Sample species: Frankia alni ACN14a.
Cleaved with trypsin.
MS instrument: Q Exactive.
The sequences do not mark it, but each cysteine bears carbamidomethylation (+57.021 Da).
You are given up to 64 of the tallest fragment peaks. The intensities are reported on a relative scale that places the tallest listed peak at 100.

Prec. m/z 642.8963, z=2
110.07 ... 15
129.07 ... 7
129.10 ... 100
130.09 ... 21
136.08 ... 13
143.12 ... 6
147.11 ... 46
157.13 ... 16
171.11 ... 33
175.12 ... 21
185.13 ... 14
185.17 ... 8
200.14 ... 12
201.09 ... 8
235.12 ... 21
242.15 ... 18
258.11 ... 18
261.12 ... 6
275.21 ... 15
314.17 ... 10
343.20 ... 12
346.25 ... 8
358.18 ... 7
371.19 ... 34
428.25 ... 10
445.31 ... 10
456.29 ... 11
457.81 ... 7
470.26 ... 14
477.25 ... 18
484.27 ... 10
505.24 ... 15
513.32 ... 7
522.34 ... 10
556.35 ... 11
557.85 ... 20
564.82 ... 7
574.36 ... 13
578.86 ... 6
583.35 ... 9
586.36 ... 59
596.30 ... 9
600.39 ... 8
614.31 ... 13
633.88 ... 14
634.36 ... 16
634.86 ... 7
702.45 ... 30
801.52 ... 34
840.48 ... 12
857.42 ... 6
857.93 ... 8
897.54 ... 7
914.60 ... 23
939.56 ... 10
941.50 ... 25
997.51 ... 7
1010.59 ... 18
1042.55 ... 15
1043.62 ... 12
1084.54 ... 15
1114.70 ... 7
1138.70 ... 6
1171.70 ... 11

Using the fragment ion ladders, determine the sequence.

Neutral mass 1283.778 Da (precursor m/z 642.8963, 2+).

Beginning at water plus a proton (19.018), read the y ions from the C-terminus:
y1 147.11: +128.09 = K
y2 275.21: +128.10 = K
y3 346.25: +71.04 = A
y4 445.31: +99.06 = V
y5 574.36: +129.05 = E
y6 702.45: +128.09 = K
y7 801.52: +99.07 = V
y8 914.60: +113.08 = L/I
y ion 1171.70: +257.10 = a gap, perhaps A + W, or C(+57.02) + P, or E + Q
From the final y ion to the whole peptide (MH+): 113.09 = L/I

b ladder as read from the N-terminus, with a proton (1.007) as the base:
b2 171.11: +170.10 = a gap, perhaps A + V, or G + L/I
b3 242.15: +71.04 = A
b4 371.19: +129.04 = E
b5 484.27: +113.08 = L/I
b6 583.35: +99.08 = V
b8 840.48: +257.13 = a gap, perhaps A + W, or E + K, or R + T
b9 939.56: +99.08 = V
b10 1010.59: +71.03 = A
Taking water and the last b ion from MH+ leaves 256.18 = maybe K + K

From b 171.11, y 1171.70 and the neutral mass: 57.02 = G

The assignment is IGAELVKEVAKK, and calculation gives its mass as 1283.781 Da. Telling L from I takes more than these masses.

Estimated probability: 99%
Fragment annotation:
* 147.11 = y1 +K
* 275.21 = y2 +K
* 346.25 = y3 +A
* 445.31 = y4 +V
* 574.36 = y5 +E
* 702.45 = y6 +K
* 801.52 = y7 +V
* 914.60 = y8 +L
* 457.81 = y8^2+
* 557.85 = y10^2+ +AE
* 1171.70 = y11 +G
* 586.36 = y11^2+
* 171.11 = b2 +IG
* 242.15 = b3 +A
* 371.19 = b4 +E
* 484.27 = b5 +L
* 583.35 = b6 +V
* 840.48 = b8 +KE
* 939.56 = b9 +V
* 1010.59 = b10 +A
* 129.10 = y1-H2O
* 130.09 = y1-NH3
* 556.35 = y5-H2O
* 513.32 = y9-H2O^2+
* 143.12 = a2
* 343.20 = a4
* 456.29 = a5
* 129.07 = internal-GA
* 200.14 = internal-AK
* 201.09 = internal-AE
* 258.11 = internal-GAE
* 428.25 = internal-KEVA